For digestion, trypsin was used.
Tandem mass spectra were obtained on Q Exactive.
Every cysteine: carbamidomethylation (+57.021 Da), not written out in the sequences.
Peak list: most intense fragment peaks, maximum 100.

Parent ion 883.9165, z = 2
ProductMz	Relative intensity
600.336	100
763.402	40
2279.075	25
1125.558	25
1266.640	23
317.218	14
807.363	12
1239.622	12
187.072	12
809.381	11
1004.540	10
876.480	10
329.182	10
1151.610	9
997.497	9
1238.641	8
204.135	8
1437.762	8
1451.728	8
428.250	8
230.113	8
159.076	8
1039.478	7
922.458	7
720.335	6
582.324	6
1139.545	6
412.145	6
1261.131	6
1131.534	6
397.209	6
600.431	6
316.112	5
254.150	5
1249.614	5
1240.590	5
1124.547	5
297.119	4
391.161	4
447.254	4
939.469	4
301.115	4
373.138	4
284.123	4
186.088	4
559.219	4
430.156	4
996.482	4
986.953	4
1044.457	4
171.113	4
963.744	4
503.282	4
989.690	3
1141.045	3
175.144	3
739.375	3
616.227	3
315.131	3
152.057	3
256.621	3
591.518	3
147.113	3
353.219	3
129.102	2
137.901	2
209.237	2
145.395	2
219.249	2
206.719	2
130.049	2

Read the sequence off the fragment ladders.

The precursor sits at m/z 883.9165 with charge 2+, so the neutral mass is 1765.818 Da.

The y ions, taken from the C-terminus, build up from water plus a proton (19.018):
y1 147.113: +128.095 = K
y2 204.135: +57.022 = G
y3 317.218: +113.083 = L/I
y(n) 503.282: +186.064 = a gap that fits W, or A + D, or E + G (order open)
y(n) 600.336: +97.054 = P
y(n) 763.402: +163.066 = Y
y(n) 876.480: +113.078 = L/I
y(n) 1004.540: +128.060 = Q
y(n) 1151.610: +147.070 = F
y(n) 1266.640: +115.030 = D
y(n) 1451.728: +185.088 = a gap that fits A + N, or G + Q (order open)
Difference between MH+ and the last y ion: 315.10 = a gap that this step does not resolve

We read the b series from the N-terminus, starting from a proton (1.007):
b(n) 187.072: +186.065 = a gap that fits W, or A + D, or E + G (order open)
b(n) 316.112: +129.040 = E
b(n) 373.138: +57.026 = G
b(n) 616.227: +243.089 = a gap that fits D + Q, or E + N, or G + W (order open)

Across the two ladders, b 373.138 to the complement of y 1266.640: 128.06 = Q

Reading, N- to C-terminus: {186.065}EGQDFQLYP{186.064}LGK (unresolved stretches are given as masses). Any L could be I.

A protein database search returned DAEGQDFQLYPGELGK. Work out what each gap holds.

DA accounts for the 186.065 gap (calc. 186.064).
GE accounts for the 186.064 gap (calc. 186.064).
Peptide mass: 1765.816 Da (calculated).

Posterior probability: 99%
Labelled peaks: y1 at 147.113; y2 at 204.135; y3 at 317.218; y5 at 503.282; y6 at 600.336; y7 at 763.402; y8 at 876.480; y9 at 1004.540; y10 at 1151.610; y11 at 1266.640; y13 at 1451.728; b2 at 187.072; b3 at 316.112; b4 at 373.138; b6 at 616.227; y1-H2O at 129.102; y4-H2O at 428.250; y6-H2O at 582.324; y11-NH3 at 1249.614; a2 at 159.076; internal-LG at 171.113; internal-GQ at 186.088; internal-PGE at 284.123; internal-EGQ-H2O at 297.119; internal-GQD at 301.115; internal-EGQ at 315.131; internal-QDF at 391.161; internal-PGEL at 397.209; internal-EGQD at 430.156